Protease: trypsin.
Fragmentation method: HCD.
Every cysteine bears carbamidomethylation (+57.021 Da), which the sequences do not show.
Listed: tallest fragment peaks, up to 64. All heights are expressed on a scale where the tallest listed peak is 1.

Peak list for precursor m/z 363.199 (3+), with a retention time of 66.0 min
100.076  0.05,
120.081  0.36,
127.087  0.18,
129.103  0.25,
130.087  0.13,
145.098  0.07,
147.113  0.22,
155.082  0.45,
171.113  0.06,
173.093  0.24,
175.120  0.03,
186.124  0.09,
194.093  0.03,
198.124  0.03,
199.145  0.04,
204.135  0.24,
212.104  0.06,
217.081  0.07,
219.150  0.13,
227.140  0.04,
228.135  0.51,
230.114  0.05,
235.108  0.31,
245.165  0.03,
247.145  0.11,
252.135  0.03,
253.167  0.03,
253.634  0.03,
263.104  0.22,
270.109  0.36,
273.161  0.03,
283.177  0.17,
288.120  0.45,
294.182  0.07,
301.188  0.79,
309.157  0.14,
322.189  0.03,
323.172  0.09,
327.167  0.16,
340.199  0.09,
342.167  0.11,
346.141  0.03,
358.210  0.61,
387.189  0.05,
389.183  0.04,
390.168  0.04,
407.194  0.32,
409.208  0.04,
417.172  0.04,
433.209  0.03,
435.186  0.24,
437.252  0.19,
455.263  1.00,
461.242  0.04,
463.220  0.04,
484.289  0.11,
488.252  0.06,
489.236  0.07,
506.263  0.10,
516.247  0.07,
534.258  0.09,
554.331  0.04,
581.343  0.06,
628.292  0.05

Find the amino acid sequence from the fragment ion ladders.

The precursor has m/z 363.199 and charge 3+, which gives a neutral mass of 1086.575 Da.

y fragments, read from the C-terminus, starting with one water and one proton (19.018):
y1 147.113: +128.095 = K
y2 204.135: +57.022 = G
y3 301.188: +97.053 = P
y4 358.210: +57.022 = G
y5 455.263: +97.053 = P
y6 554.331: +99.068 = V
Last y ion to MH+: 533.25 = an unassigned stretch

Beginning at a proton (1.007), read the b ions from the N-terminus:
b2 173.093: +172.086 = a gap (could be A + T, in either order)
b3 288.120: +115.027 = D
b4 435.186: +147.066 = F
b5 534.258: +99.072 = V

So far the sequence reads {172.086}DFVVPGPGK, with masses in place of the unread parts.

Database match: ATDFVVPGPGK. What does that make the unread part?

AT accounts for the 172.086 gap (calc. 172.085).
The peptide's calculated mass is 1086.571 Da.

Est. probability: 0.99
Marked peaks: 455.26 [y5] | 301.19 [y3] | 358.21 [y4] | 228.14 [y5 2+] | 155.08 [b2-H2O] | 288.12 [b3] | 120.08 [immonium F] | 270.11 [b3-H2O] | 407.19 [a4] | 235.11 [internal DF-CO] | 129.10 [y1-H2O] | 435.19 [b4] | 173.09 [b2] | 204.14 [y2] | 263.10 [internal DF] | 147.11 [y1] | 283.18 [y3-H2O] | 309.16 [internal PGPG] | 219.15 [internal FV-CO] | 130.09 [y1-NH3] | 247.15 [internal FV] | 506.26 [a5] | 340.20 [y4-H2O] | 534.26 [b5] | 186.12 [y2-H2O] | 516.25 [b5-H2O] | 145.10 [a2] | 217.08 [internal TD] | 212.10 [internal GPG] | 461.24 [internal DFVV] | 554.33 [y6] | 463.22 [internal TDFV] | 199.15 [internal VV] | 252.14 [internal PGP]